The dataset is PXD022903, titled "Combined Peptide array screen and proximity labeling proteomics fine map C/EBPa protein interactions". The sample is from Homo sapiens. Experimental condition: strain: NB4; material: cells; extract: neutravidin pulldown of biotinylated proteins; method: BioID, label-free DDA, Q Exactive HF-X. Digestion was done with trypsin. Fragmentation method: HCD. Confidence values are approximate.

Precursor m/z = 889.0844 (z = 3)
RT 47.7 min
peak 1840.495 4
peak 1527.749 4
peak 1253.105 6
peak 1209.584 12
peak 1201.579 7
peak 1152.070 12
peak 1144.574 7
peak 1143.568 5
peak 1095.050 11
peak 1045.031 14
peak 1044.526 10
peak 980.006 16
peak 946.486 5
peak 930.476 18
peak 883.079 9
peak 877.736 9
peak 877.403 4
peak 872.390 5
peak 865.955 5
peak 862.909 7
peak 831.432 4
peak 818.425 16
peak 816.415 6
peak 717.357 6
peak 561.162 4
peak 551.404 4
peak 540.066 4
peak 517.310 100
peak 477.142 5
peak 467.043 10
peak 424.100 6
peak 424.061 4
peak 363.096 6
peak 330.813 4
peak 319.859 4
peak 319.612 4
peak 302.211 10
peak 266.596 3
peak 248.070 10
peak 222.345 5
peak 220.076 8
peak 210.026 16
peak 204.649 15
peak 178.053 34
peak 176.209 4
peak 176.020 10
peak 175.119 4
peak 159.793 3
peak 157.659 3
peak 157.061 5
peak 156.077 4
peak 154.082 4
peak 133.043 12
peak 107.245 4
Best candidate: C(+57.02)SDNTEVEVSNLENKQPVESTSAK [fairly confident]
PTMs: carbamidomethylation on C1
Elemental formula: C107H177N31O46S
Matched intensity: 37%
Backbone bonds with an ion: 11 of 23
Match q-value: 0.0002
Ions assigned:
ion	m/z
a1	133.04
a2	220.08
b2	248.07
b3	363.10
b4	477.14
b5-NH3	561.16
y15^2	816.42
y8	818.43
y16^2	865.96
precursor-H2O^3	883.08
y17^2	930.48
y9	946.49
y18^2	980.01
y19^2	1044.53
y19^2 13C	1045.03
y20^2	1095.05
y21-NH3^2	1143.57
y21^2	1152.07
y22^2	1209.58
y23^2	1253.11